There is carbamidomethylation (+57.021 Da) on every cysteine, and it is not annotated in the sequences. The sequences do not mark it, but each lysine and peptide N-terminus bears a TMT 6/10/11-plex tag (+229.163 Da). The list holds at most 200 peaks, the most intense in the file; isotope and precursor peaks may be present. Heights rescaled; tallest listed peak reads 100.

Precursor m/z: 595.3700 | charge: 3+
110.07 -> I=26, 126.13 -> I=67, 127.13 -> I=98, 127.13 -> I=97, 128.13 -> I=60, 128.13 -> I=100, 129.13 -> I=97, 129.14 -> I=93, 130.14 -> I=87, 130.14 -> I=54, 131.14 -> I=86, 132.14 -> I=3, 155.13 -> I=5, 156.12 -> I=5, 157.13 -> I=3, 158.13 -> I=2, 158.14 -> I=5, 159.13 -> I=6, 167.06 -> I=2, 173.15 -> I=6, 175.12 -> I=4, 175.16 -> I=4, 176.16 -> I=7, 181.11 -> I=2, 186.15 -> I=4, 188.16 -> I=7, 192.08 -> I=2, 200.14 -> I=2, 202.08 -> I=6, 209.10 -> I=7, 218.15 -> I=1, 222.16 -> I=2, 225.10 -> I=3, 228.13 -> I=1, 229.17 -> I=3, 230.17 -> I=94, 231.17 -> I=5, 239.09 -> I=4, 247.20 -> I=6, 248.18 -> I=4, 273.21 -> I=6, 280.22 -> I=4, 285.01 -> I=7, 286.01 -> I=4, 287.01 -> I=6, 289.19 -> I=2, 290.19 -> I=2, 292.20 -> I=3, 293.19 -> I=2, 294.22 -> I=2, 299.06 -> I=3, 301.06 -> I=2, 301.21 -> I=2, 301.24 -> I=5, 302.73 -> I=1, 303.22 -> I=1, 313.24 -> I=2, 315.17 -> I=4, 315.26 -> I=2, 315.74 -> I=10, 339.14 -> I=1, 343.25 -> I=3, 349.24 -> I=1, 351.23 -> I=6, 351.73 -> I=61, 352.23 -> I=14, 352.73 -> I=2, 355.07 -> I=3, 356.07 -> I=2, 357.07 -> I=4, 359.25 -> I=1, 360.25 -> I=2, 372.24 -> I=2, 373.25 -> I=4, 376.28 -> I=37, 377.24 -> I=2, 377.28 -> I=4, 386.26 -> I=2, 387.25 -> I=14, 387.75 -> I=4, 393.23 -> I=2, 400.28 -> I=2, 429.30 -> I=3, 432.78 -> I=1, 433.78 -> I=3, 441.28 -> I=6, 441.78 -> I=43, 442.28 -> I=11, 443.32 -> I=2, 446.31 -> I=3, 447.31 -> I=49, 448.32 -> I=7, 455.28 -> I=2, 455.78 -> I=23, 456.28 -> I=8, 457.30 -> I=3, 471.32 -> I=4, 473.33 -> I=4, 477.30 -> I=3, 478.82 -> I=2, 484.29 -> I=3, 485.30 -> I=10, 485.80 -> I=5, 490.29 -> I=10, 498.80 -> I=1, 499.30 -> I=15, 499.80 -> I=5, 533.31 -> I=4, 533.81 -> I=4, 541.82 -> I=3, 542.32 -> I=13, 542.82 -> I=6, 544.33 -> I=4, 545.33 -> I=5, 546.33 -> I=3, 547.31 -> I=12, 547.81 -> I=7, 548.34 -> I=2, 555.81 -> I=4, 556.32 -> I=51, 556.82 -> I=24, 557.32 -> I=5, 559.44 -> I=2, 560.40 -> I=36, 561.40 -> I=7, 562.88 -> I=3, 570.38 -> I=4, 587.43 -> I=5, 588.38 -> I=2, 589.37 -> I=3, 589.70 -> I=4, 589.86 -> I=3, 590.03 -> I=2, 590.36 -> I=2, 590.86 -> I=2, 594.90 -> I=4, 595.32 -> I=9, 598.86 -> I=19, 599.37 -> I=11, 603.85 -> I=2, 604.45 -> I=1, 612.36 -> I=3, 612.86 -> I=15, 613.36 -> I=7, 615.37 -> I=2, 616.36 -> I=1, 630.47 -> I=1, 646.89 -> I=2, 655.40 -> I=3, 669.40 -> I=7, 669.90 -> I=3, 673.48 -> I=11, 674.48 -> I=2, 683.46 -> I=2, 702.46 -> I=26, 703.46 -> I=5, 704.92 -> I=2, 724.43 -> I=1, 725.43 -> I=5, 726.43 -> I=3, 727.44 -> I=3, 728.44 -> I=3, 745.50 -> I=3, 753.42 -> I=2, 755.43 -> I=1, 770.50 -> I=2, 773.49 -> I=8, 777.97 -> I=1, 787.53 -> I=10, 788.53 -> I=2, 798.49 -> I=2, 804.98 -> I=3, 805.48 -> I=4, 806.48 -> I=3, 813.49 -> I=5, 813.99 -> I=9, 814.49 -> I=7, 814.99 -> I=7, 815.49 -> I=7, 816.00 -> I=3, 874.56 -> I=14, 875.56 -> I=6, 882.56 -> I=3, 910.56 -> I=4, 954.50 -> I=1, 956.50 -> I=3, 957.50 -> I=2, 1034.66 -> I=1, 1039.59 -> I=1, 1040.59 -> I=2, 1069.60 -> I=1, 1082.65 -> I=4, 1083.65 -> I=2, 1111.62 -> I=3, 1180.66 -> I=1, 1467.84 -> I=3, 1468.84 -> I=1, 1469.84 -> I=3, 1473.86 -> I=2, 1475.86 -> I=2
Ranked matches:
* KDAHSNLLAK | 90%
Elemental formula: C71[13C]12H141N18[15N]3O21 | Calculated mass: 1783.0925 Da | Error: -2.4 ppm | Organism: Mus musculus | Precursor neutral mass: 1783.088 Da | Order taken from the database: none
Peaks accounted for: reporter = 128.13, reporter = 127.13, reporter = 127.13, reporter = 129.13, tag ion = 230.17, reporter = 129.14, reporter = 130.14, reporter = 131.14, reporter = 126.13, b2 2+ = 351.73, reporter = 128.13, reporter = 130.14, b6 2+ = 556.32, y2 = 447.31, y1 = 376.28, y3 = 560.40, immonium H = 110.07, b2 = 702.46, b6 2+ iso1 = 556.82, b4 2+ = 455.78, b7 2+ = 612.86, b5 2+ = 499.30, b2 2+ iso1 = 352.23, b3 2+ = 387.25, y6 = 874.56, b6-H2O 2+ = 547.31, y4 = 673.48, b5-H2O 2+ = 490.29, y5 = 787.53, b4 2+ iso1 = 456.28, b3 = 773.49, b6-H2O 2+ iso1 = 547.81, b8 2+ = 669.40, int. AH = 209.10, b7 2+ iso1 = 613.36, y2 iso1 = 448.32, y3 iso1 = 561.40, y6 iso1 = 875.56, int. SN = 202.08, tag ion iso1 = 231.17, b6 2+ iso2 = 557.32, b2 iso1 = 703.46, b1 = 587.43, b5 2+ iso1 = 499.80, precursor-NH3 3+ = 589.70, y1 iso1 = 377.28, y8-NH3 2+ iso1 = 533.81, b4 = 910.56, y8-NH3 2+ = 533.31, y8 = 1082.65, b3 2+ iso1 = 387.75, int. SNL = 315.17, y2-H2O = 429.30, b6 = 1111.62, b8 2+ iso1 = 669.90, a4 = 882.56, int. HS = 225.10, reporter iso1 = 132.14, a3 = 745.50, precursor-H2O 3+ = 589.37, y5 iso1 = 788.53, y5-NH3 = 770.50, y4 iso1 = 674.48, int. NL-CO = 200.14, precursor-NH3 3+ iso1 = 590.03, b2 2+ iso2 = 352.73, y8 iso1 = 1083.65, b9 2+ = 704.92, a1 = 559.44, b7-H2O 2+ = 603.85, int. AH-CO = 181.11, b1 2+ = 294.22, int. NL = 228.13, int. HSN = 339.14, y9-NH3 = 1180.66, y1-NH3 = 359.25

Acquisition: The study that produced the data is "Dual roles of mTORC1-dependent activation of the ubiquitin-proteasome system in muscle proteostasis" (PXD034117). This sample is of Mus musculus origin. Conditions of this sample: material: skeletal muscle. The sample was digested using trypsin. The measurements were made on Q Exactive HF.